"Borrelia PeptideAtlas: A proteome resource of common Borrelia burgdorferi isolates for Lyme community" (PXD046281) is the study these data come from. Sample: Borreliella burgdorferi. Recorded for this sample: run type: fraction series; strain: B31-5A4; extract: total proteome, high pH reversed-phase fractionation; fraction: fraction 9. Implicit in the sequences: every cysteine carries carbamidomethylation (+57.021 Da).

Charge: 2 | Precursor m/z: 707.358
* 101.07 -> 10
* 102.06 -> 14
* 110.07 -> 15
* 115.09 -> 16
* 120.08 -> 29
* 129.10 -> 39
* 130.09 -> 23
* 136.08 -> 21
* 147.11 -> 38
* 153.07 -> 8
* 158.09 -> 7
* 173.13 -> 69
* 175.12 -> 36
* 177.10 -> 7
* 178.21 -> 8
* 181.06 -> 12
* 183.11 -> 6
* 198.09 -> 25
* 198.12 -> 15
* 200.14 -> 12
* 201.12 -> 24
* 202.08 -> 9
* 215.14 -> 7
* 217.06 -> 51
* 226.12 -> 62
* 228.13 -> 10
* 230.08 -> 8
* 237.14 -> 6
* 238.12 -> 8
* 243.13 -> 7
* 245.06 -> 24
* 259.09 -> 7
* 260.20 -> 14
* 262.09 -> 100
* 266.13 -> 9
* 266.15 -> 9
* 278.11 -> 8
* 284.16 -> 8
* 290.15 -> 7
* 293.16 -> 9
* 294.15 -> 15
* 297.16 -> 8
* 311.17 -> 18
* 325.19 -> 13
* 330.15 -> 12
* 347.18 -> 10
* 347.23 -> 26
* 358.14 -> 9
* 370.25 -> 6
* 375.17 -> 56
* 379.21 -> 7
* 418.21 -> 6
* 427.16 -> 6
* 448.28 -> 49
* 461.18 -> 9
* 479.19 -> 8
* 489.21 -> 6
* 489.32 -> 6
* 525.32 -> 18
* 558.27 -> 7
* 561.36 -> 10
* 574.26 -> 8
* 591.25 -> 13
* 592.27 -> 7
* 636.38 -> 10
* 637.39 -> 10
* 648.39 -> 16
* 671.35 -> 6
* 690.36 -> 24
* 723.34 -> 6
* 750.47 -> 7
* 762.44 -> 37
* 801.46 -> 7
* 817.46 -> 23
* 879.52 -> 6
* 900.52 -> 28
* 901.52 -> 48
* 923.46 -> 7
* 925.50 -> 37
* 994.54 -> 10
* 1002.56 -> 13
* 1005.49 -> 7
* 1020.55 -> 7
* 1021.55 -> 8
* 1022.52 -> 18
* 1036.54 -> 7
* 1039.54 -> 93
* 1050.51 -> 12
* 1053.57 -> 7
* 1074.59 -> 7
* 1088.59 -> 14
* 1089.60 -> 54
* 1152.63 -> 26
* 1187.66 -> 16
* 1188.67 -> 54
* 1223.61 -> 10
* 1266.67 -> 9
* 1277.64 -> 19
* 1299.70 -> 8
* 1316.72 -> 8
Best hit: M[Oxidation]NINYNSITSIK
P(correct): 0.99
Close rivals: none in contention
Mods: oxidation on M1 | Formula: C60H100N16O21S | Cleavages seen: 11 of 11 | Measured neutral mass: 1412.701 Da
Fragment assignments: y1 (147.11) | y2 (260.20) | y3 (347.23) | y4 (448.28) | y5 (561.36) | y6 (648.39) | y7 (762.44) | y8 (925.50) | y9 (1039.54) | y10 (1152.63) | y11 (1266.67) | b2 (262.09) | b3 (375.17) | b4 (489.21) | y1-18 (129.10) | y1-17 (130.09) | y9-17 (1022.52) | b2-64 (198.09) | b2-17 (245.06) | b3-64 (311.17) | b3-17 (358.14) | a3 (347.18) | internal NYNS (479.19) | imm(Y) (136.08)